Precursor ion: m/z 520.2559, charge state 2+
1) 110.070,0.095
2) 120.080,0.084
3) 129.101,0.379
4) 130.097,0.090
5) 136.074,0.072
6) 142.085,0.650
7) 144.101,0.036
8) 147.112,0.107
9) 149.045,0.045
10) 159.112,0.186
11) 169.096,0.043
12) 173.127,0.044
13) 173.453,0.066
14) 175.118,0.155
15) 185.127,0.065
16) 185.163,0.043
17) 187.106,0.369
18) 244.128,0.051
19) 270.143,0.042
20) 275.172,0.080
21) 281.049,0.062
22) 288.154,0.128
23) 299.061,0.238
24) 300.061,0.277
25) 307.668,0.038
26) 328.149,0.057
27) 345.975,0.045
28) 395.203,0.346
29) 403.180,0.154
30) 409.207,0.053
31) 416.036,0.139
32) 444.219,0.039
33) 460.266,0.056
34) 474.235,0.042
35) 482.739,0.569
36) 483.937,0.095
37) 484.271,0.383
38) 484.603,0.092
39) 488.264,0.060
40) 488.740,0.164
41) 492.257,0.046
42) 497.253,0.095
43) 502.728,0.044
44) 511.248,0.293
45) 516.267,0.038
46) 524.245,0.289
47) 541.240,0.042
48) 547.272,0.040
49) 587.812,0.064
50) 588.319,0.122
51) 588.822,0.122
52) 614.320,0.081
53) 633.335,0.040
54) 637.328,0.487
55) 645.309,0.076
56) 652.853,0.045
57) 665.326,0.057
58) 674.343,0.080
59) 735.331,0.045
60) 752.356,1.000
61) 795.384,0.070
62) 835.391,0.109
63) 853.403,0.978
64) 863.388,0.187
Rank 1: K[Carboxymethyl]TDLEGYR
Confidence: 0.75
Precursor neutral mass: 1038.497 Da
Interpreted peaks:
1) 110.070,0.095 unknown
2) 120.080,0.084 unknown
3) 129.101,0.379 unknown
4) 130.097,0.090 unknown
5) 136.074,0.072 immonium Y
6) 142.085,0.650 unknown
7) 144.101,0.036 unknown
8) 147.112,0.107 unknown
9) 149.045,0.045 unknown
10) 159.112,0.186 a(1)
11) 169.096,0.043 unknown
12) 173.127,0.044 unknown
13) 173.453,0.066 unknown
14) 175.118,0.155 y(1)
15) 185.127,0.065 unknown
16) 185.163,0.043 unknown
17) 187.106,0.369 unknown
18) 244.128,0.051 unknown
19) 270.143,0.042 b(2)-18
20) 275.172,0.080 unknown
21) 281.049,0.062 unknown
22) 288.154,0.128 b(2)
23) 299.061,0.238 unknown
24) 300.061,0.277 unknown
25) 307.668,0.038 unknown
26) 328.149,0.057 unknown
27) 345.975,0.045 unknown
28) 395.203,0.346 y(3)
29) 403.180,0.154 b(3)
30) 409.207,0.053 unknown
31) 416.036,0.139 unknown
32) 444.219,0.039 unknown
33) 460.266,0.056 unknown
34) 474.235,0.042 unknown
35) 482.739,0.569 unknown
36) 483.937,0.095 unknown
37) 484.271,0.383 unknown
38) 484.603,0.092 unknown
39) 488.264,0.060 unknown
40) 488.740,0.164 unknown
41) 492.257,0.046 unknown
42) 497.253,0.095 unknown
43) 502.728,0.044 unknown
44) 511.248,0.293 precursor-18(2+)
45) 516.267,0.038 b(4)
46) 524.245,0.289 y(4)
47) 541.240,0.042 unknown
48) 547.272,0.040 unknown
49) 587.812,0.064 unknown
50) 588.319,0.122 unknown
51) 588.822,0.122 unknown
52) 614.320,0.081 unknown
53) 633.335,0.040 unknown
54) 637.328,0.487 y(5)
55) 645.309,0.076 b(5)
56) 652.853,0.045 unknown
57) 665.326,0.057 unknown
58) 674.343,0.080 unknown
59) 735.331,0.045 y(6)-17
60) 752.356,1.000 y(6)
61) 795.384,0.070 unknown
62) 835.391,0.109 y(7)-18
63) 853.403,0.978 y(7)
64) 863.388,0.187 unknown

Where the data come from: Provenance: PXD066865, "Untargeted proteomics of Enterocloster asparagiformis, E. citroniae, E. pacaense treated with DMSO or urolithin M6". The sample: material: cell lysate; treatment: vehicle (DMSO); time: 4 h. Digestion of the proteins employed trypsin. Measured on Orbitrap Fusion.